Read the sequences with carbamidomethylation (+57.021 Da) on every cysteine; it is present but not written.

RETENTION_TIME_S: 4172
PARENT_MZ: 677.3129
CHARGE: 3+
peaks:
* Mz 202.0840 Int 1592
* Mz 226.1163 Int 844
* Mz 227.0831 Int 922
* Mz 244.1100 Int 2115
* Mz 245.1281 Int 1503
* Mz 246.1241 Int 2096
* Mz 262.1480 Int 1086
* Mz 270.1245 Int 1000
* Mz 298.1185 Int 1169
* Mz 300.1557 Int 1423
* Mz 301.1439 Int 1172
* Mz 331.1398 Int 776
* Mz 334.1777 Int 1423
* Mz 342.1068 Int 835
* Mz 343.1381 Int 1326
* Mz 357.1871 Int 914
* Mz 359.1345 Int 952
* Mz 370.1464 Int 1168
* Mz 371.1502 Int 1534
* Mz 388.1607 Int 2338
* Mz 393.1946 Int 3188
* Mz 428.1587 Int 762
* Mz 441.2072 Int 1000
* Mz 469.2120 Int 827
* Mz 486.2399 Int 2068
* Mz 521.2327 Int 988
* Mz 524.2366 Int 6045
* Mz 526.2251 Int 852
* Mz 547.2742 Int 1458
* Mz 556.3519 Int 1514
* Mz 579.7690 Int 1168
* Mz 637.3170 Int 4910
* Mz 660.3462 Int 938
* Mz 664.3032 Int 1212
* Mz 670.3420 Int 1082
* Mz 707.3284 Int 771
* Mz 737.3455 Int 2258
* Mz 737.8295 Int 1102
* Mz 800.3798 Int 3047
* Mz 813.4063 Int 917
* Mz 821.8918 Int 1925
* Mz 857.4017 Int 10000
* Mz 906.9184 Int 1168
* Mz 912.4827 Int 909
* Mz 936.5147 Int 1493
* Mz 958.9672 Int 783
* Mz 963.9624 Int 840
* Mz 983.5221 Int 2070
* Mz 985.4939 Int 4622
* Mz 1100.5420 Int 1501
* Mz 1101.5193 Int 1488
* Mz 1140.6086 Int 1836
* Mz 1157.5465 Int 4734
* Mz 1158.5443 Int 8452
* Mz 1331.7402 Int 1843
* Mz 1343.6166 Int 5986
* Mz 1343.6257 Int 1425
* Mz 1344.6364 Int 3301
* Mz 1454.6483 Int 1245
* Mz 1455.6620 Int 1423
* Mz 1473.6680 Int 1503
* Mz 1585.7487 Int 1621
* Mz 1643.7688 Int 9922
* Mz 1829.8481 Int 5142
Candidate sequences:
1) NSWGLEWGDKGYIMMSR	99%
PTMs: none | Chemical formula: C90H132N24O26S2 | Mass error: -0.9 ppm | Share of listed intensity explained: 43% | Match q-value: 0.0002 | From protein: Cathepsin L.1 (A0A8C7P5L9) | Position in protein: 304-320 | Protein's organism: Oncorhynchus mykiss | Neutral mass: 2028.917 Da
Assigned peaks:
202.0840	b2
245.1281	y2-NH3
262.1480	y2
300.1557	int GLE
331.1398	int SWG
334.1777	int GYI
359.1345	int WGD
370.1464	b3-H2O
388.1607	b3
393.1946	y3
428.1587	b4-NH3
524.2366	y4
637.3170	y5
800.3798	y6
821.8918	y14^2+
857.4017	y7
985.4939	y8
1100.5420	y9
1157.5465	y10
1343.6257	y11
1454.6483	y12-H2O
1455.6620	y12-NH3
1585.7487	y13

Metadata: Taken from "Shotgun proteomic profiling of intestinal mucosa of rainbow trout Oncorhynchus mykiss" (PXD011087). The biological source of the sample is Oncorhynchus mykiss. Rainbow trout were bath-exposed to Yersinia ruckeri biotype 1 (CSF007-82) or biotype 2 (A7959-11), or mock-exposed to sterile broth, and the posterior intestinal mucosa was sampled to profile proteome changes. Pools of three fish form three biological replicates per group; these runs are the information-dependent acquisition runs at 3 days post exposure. The sample: material: posterior intestinal mucosa; treatment: Yersinia ruckeri biotype 2 (A7959-11) bath exposure; time: 3 days post exposure; extract: FASP tryptic digest. Protease for the digest: trypsin. Analysis was carried out on TripleTOF 5600.